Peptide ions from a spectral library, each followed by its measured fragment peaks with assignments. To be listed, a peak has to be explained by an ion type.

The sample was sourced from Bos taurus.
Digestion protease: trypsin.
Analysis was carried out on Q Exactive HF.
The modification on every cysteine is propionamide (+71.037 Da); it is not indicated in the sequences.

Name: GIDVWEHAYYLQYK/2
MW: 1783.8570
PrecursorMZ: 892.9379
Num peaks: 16
129.102 79 y1-18
130.087 19 y1-17
136.075 100 imm(Y)
143.118 17 a2
147.112 19 y1
159.091 20 imm(W)
171.113 20 b2
286.139 27 b3
310.174 15 y2
385.203 10 b4
543.272 12 y8^2
908.422 12 b8
1071.482 13 b9
1085.549 21 y8
1214.597 13 y9
1400.665 12 y10
Match confidence: 99%

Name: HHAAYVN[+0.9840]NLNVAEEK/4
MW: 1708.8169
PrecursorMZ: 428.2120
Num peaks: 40
129.102 44 y1-18
130.086 19 y1-17
136.076 52 imm(Y)
143.118 38 internal-VA-28
147.113 41 y1
171.112 34 internal-VA
173.092 8 internal-AE-28
186.124 16 internal-NV-28
201.087 17 internal-AE
202.083 25 internal-N[+0.9840]N-28
209.104 13 b4^2
214.119 13 internal-NV
228.135 15 internal-NL
230.078 48 internal-N[+0.9840]N
235.145 10 internal-YV-28
258.144 41 y2-18
263.140 6 internal-YV
275.125 52 b2
276.156 39 y2
290.634 13 b5^2
328.150 27 b3-18
329.147 18 internal-VN[+0.9840]N
340.169 12 b6^2
346.162 19 b3
387.188 49 y3-18
397.683 20 b7^2
405.197 21 y3
417.200 43 b4
446.193 9 b8-17^2
454.704 39 b8^2
476.234 100 y4
511.244 9 b9^2
552.268 19 a5
575.301 51 y5
580.263 100 b5
651.331 15 a6
672.320 22 y6-17
679.331 79 b6
689.343 32 y6
794.356 10 b7
Match confidence: 95%

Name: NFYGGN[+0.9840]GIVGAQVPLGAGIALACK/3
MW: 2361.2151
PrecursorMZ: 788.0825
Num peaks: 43
171.113 3 internal-GI
183.149 26 internal-PL-28
200.103 7 internal-AQ
200.139 4 internal-QV-28
211.144 12 internal-PL
228.134 4 internal-QV
234.124 26 a2
242.149 5 internal-LGA
257.125 15 internal-GAQ
262.119 14 b2
268.166 10 internal-PLG
321.159 15 y2
339.201 6 internal-PLGA
356.192 9 internal-VGAQ
392.195 12 y3
396.222 5 internal-AQVP
425.181 14 b3
505.284 11 y4
509.305 6 internal-PLGAGI
542.813 26 y11^2
576.319 17 y5
592.342 3 y12^2
689.402 3 y6
711.269 4 b7
746.427 17 y7
806.344 5 b8-18
817.461 7 y8
824.356 11 b8
874.481 39 y9
905.407 5 b9-18
906.404 8 b9-17
923.424 10 b9
980.437 9 b10
987.572 12 y10
1051.471 5 b11
1084.618 100 y11
1161.541 3 b12-18
1162.511 4 b12-17
1163.520 4 b12-17 13C
1179.536 9 b12
1183.669 5 y12
1261.597 3 b13-17
1278.606 6 b13
Match confidence: 95%

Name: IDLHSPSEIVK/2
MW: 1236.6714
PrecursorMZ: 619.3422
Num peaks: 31
86.097 100 imm(L/I)
110.071 71 imm(H)
129.102 36 y1-18
130.086 31 y1-17
147.112 67 y1
201.123 9 a2
223.155 11 internal-LH-28
225.097 8 internal-HS
229.118 25 b2
246.180 28 y2
251.149 26 internal-LH
338.179 11 internal-LHS
366.177 15 internal-DLH
401.169 13 internal-SPSE
439.740 20 y8-18^2
448.745 39 y8^2
451.265 19 a4
453.210 12 internal-DLHS
479.259 24 b4
496.282 22 y9-18^2
505.287 29 y9^2
548.284 9 b5-18
562.800 19 y10^2
566.292 33 b5
610.336 23 p-18^2
672.388 53 y6
759.422 86 y7
879.422 30 b8
896.477 26 y8
992.496 15 b9
1091.559 9 b10
Match confidence: 99%

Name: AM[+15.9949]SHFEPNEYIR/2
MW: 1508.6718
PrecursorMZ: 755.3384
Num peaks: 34
110.071 23 imm(H)
120.080 4 imm(F)
136.075 5 imm(Y)
155.081 4 b2-64
175.119 23 y1
197.102 12 internal-SH-28
219.079 7 b2
225.098 22 internal-SH
285.134 4 internal-HF
372.165 9 internal-SHF
379.170 11 b4-64
415.174 13 a4
425.162 7 b4-18
443.170 17 b4
451.264 14 y3
501.207 5 internal-SHFE
526.239 11 b5-64
562.241 13 a5
590.235 10 b5
602.791 39 y9^2
637.296 6 y10-18^2
646.306 23 y10^2
655.280 14 b6-64
719.281 21 b6
719.816 4 y11^2
723.342 100 p-64^2
746.330 8 p-18^2
746.837 9 p-17^2
791.401 92 y6
902.429 6 y7-18
920.447 53 y7
1067.512 86 y8
1204.563 7 y9
1291.610 14 y10
Match confidence: 99%